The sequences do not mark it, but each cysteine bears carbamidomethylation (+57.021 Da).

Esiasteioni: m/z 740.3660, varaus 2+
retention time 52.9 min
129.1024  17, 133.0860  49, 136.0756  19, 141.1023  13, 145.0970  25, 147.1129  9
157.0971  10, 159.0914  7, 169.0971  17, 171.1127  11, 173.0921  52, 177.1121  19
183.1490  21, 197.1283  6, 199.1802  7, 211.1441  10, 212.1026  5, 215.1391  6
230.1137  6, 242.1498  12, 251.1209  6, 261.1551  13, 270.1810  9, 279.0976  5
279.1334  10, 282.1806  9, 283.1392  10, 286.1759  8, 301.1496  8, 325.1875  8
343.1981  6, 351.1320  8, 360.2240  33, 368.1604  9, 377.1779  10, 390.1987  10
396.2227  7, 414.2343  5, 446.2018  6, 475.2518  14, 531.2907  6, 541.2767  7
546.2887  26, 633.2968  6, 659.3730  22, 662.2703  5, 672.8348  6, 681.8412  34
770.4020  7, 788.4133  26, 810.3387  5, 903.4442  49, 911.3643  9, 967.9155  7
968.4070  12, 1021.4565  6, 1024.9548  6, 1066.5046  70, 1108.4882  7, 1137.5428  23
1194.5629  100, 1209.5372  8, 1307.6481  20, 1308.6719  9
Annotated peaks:
ion	m/z
y1-H2O	129.1024
immonium Y	136.0756
a2	145.0970
y1	147.1129
internal GV	157.0971
internal LG	171.1127
b2	173.0921
internal ALG	242.1498
internal YD	279.0976
b3	286.1759
b4-H2O	325.1875
b4	343.1981
y4	360.2240
b5-H2O	396.2227
b5	414.2343
y5	475.2518
y6	546.2887
y7	659.3730
y8-H2O	770.4020
y8	788.4133
y9	903.4442
y10	1066.5046
y11	1137.5428
y12	1194.5629
y13	1307.6481
Sequences that fit: {"TALGAYDELADGGVK": 0.99}
Calculated monoisotopic mass: 1478.7253 Da; Mass error: -5.3 ppm; Explained intensity: 59%; Backbone bonds with an ion: 11 of 14; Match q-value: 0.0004; Order not fixed by the main ion series: T1-A2, G12-V14

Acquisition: Proteins were cut into peptides with trypsin. Fragmentation: HCD; instrument: Q Exactive.